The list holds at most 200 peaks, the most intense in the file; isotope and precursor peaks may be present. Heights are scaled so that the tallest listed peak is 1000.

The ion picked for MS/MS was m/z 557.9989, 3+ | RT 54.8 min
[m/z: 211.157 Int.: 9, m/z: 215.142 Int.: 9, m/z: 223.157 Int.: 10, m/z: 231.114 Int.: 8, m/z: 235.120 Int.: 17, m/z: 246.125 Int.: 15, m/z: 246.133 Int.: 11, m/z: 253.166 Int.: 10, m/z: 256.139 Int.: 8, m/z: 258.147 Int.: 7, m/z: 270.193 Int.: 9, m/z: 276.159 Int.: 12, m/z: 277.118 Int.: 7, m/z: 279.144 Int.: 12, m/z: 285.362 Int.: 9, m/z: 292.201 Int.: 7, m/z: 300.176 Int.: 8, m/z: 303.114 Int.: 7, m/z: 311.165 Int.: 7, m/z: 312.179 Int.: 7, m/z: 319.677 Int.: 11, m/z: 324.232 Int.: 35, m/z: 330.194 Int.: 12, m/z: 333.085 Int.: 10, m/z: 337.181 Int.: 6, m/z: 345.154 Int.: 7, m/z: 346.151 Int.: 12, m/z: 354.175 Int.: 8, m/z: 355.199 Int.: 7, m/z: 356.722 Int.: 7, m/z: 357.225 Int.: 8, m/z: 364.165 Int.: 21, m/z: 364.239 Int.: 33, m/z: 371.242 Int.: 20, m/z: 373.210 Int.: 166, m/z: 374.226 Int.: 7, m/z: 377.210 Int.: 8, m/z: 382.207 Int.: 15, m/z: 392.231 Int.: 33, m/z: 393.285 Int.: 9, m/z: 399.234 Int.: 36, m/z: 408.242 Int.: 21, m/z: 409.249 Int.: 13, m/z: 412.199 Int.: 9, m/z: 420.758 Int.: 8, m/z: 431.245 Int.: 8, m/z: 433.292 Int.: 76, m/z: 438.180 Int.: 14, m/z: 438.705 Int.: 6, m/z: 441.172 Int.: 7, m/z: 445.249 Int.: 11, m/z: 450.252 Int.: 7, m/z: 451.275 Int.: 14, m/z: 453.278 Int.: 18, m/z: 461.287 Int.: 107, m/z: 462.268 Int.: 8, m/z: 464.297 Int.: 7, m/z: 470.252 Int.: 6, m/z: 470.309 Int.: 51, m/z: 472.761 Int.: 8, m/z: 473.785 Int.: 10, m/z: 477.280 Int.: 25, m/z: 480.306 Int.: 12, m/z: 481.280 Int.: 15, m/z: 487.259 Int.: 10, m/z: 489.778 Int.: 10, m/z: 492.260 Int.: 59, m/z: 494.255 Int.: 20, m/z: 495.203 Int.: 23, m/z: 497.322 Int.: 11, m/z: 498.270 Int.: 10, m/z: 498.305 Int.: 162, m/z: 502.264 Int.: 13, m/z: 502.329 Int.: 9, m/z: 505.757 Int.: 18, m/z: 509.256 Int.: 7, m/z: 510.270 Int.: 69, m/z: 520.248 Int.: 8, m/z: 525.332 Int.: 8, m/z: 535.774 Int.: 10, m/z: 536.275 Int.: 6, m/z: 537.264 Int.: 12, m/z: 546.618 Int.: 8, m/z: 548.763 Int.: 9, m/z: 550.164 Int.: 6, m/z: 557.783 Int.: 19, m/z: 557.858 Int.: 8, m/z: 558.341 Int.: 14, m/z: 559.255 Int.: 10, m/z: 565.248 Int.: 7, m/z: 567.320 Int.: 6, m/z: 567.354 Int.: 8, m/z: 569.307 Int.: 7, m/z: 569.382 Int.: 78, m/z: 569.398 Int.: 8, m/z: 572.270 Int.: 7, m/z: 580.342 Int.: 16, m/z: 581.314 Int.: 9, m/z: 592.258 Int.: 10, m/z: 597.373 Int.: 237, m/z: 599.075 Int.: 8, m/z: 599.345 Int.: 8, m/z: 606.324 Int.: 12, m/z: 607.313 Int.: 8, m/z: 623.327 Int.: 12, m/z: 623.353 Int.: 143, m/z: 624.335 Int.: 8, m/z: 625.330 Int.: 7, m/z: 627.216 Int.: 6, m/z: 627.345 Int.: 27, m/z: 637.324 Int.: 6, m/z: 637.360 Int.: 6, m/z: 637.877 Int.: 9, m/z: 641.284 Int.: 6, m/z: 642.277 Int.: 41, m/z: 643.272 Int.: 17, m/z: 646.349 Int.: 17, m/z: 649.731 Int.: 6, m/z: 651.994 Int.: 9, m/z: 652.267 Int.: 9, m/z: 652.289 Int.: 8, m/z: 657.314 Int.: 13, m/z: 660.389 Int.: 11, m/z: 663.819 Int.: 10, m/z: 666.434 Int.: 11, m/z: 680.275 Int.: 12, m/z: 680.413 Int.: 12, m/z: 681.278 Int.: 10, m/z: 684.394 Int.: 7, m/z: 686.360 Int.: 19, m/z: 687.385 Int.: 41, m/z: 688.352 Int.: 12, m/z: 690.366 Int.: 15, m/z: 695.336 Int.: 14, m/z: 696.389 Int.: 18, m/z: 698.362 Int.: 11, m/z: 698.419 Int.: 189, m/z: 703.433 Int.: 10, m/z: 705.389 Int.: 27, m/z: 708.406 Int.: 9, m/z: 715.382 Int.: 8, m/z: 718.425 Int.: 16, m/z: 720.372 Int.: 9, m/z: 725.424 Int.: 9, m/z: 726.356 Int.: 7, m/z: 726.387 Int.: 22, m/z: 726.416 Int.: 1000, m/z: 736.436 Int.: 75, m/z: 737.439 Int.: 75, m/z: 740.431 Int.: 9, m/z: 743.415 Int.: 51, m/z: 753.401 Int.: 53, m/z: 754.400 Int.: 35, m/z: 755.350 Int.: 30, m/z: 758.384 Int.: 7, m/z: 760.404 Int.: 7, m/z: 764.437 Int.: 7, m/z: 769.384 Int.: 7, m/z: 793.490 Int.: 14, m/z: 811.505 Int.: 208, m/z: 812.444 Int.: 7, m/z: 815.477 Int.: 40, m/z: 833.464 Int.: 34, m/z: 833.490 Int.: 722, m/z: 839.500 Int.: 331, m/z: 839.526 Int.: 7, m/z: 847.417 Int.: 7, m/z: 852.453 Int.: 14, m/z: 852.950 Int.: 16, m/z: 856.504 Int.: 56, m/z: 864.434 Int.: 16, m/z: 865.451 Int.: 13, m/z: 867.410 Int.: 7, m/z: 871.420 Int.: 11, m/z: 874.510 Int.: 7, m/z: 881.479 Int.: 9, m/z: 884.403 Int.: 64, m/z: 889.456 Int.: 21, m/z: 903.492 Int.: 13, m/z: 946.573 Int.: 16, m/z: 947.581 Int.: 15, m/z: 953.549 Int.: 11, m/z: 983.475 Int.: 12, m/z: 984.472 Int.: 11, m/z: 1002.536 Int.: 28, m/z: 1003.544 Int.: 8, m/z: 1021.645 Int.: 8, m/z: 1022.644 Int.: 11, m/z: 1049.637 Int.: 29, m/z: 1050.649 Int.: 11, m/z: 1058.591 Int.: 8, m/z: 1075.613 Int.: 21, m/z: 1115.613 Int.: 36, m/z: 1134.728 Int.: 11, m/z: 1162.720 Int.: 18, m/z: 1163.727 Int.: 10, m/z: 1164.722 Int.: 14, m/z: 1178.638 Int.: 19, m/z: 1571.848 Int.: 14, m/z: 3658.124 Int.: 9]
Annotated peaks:
y2 +EK: 276.16
y3 +P: 373.21
y4 +H: 510.27
y5 +L: 623.35
y5 2+: 312.18
y6 +L: 736.44
y7 +P: 833.49
y8 +L: 946.57
y9 +E: 1075.61
b2 +LR: 270.19
b3 +E: 399.23
b4 +V: 498.31
b5 +V: 597.37
b6 +E: 726.42
b7 +L: 839.50
b9 +PL: 1049.64
b10 +L: 1162.72
y2-H2O: 258.15
y3-H2O: 355.20
y4-H2O: 492.26
y5-NH3: 606.32
y6-H2O: 718.43
y7-H2O: 815.48
y7-H2O 2+: 408.24
y9-NH3: 1058.59
b2-NH3: 253.17
b3-NH3: 382.21
b4-NH3: 481.28
b5-NH3: 580.34
b6-H2O: 708.41
a3: 371.24
a4: 470.31
a5: 569.38
a6: 698.42
a7: 811.51
a9: 1021.65
a10: 1134.73
HP internal: 235.12
HPE-H2O internal: 346.15
HPE internal: 364.17
PLLH internal: 461.29
PLLHP internal: 558.34
PLLHPE internal: 687.39
y8 M+1: 947.58
b9 M+1: 1050.65
b10 M+1: 1163.73
b10 M+2: 1164.72
Leading candidate: LREVVELPLLHPEK (near certain)
Modifications: none | Neutral mass: 1670.975 Da | Order taken from the database: L1-R2, E13-K14

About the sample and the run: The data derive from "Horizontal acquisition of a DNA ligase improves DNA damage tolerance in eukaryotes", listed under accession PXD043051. The sample was sourced from Adineta vaga. Sample details: material: whole animal soluble protein extract. Proteolytic enzyme: trypsin. MS instrument: timsTOF Pro.